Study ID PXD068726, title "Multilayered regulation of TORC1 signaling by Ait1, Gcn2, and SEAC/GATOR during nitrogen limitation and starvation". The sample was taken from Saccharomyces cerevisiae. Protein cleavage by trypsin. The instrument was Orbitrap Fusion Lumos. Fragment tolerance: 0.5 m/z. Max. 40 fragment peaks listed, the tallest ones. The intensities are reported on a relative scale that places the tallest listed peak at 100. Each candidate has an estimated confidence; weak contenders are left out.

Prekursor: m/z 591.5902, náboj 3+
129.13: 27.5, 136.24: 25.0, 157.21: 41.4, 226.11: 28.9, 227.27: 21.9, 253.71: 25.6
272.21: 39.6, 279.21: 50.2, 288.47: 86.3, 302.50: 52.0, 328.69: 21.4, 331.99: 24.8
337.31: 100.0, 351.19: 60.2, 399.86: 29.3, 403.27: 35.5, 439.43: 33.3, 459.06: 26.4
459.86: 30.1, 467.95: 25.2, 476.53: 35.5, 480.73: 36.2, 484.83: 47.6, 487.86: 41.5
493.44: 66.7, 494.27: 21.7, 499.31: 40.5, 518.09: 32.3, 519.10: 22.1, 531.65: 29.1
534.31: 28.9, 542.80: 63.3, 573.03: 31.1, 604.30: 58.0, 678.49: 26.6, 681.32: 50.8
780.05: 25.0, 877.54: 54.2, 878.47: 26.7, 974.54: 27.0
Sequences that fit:
#1 NRS[Phospho]PS[Phospho]PPPVYDAQGK (99%)
Formula: C70H111N21O29P2
Error: +8.8 ppm
Intensity explained: 32%
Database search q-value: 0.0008
From protein: Branchpoint-bridging protein (MSL5, Q12186)
Protein positions: 91-105
Organism: Saccharomyces cerevisiae
Measured neutral mass: 1771.749 Da
Peak identities:
331.99 y3
403.27 y4
518.09 y5
681.32 y6
877.54 y8
439.43 y8^2+
974.54 y9
487.86 y9^2+
129.13 y1-H2O
604.30 b5-H3PO4
351.19 b6-H3PO4^2+
399.86 b7-H3PO4^2+
878.47 y8 isotope